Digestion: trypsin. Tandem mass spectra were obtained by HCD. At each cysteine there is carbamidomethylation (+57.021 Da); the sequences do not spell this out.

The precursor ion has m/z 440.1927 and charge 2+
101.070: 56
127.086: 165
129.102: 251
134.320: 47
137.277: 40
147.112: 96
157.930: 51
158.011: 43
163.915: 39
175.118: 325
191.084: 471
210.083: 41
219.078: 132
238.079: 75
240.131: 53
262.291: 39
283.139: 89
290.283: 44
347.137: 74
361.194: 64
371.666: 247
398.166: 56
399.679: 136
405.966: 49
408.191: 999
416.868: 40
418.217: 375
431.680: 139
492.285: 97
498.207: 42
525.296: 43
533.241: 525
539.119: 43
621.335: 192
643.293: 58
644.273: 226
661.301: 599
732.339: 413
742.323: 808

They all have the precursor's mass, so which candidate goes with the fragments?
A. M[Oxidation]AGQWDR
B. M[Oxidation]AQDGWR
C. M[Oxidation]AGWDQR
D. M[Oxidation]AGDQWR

Choice B (M[Oxidation]AQDGWR). b and y ions matched to peaks: 4 for A, 8 for B, 4 for C and 5 for D.

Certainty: near certain, 99%
Labelled peaks:
101.07,immonium Q
175.12,y1
191.08,a2
219.08,b2
283.14,b3-CH4SO
347.14,b3
361.19,y2
398.17,b4-CH4SO
408.19,parent-CH4SO++
418.22,y3
431.68,parent-NH3++
533.24,y4
643.29,y5-H2O
644.27,y5-NH3
661.30,y5
732.34,y6